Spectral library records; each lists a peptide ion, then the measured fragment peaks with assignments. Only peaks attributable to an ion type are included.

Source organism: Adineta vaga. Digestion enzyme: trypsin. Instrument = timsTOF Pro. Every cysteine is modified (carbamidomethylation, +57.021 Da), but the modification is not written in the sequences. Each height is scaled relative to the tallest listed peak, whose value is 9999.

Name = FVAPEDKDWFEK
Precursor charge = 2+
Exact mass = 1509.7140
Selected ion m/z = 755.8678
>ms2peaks
> 219.151: 458 "a2+"
> 247.145: 923 "b2+"
> 276.155: 212 "y2+"
> 318.180: 588 "b3+"
> 342.130: 386 "internal-PED"
> 470.222: 322 "internal-PEDK"
> 585.255: 438 "internal-PEDKD"
> 609.300: 761 "y4+"
> 623.791: 246 "y10-H2O++"
> 682.330: 594 "y11++"
> 746.864: 450 "parent-H2O++"
> 771.329: 333 "internal-PEDKDW"
> 852.423: 521 "y6+"
> 902.424: 366 "b8+"
> 967.454: 550 "y7+"
> 1088.514: 369 "b9+"
> 1096.492: 1000 "y8+"
> 1175.538: 537 "y9-H2O+"
> 1193.549: 9999 "y9+"
> 1235.566: 339 "b10+"
> 1264.584: 8140 "y10+"
> 1363.652: 1050 "y11+"
Match probability: 99%

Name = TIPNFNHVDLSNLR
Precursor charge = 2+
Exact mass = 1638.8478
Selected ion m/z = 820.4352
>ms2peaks
> 602.361: 164 "y5+"
> 607.817: 200 "y10++"
> 670.324: 185 "b6-NH3+"
> 709.345: 181 "internal-PNFNHV"
> 717.391: 551 "y6+"
> 769.911: 235 "y13++"
> 816.458: 476 "y7+"
> 953.514: 371 "y8+"
> 1067.563: 280 "y9+"
> 1328.674: 372 "y11+"
> 1407.700: 986 "y12-H2O+"
> 1425.725: 9999 "y12+"
> 1639.858: 4629 "parent+"
Match probability: 99%

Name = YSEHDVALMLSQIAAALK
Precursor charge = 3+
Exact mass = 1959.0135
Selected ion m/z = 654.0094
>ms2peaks
> 313.190: 476 "internal-QIA"
> 331.235: 1024 "y3+"
> 401.244: 604 "y8++"
> 402.270: 522 "y4+"
> 423.201: 512 "internal-HDVA"
> 473.312: 3603 "y5+"
> 586.395: 4755 "y6+"
> 632.231: 1809 "b5+"
> 697.428: 1254 "y7-NH3+"
> 703.306: 1352 "a6+"
> 714.449: 1654 "y7+"
> 731.301: 2573 "b6+"
> 784.456: 1172 "y8-NH3+"
> 801.486: 9823 "y8+"
> 802.338: 6259 "b7+"
> 914.568: 4460 "y9+"
> 915.421: 9999 "b8+"
> 1018.473: 827 "a9+"
> 1045.602: 1487 "y10+"
> 1046.463: 5170 "b9+"
> 1159.542: 1891 "b10+"
> 1228.551: 482 "b11-H2O+"
Match probability: 99%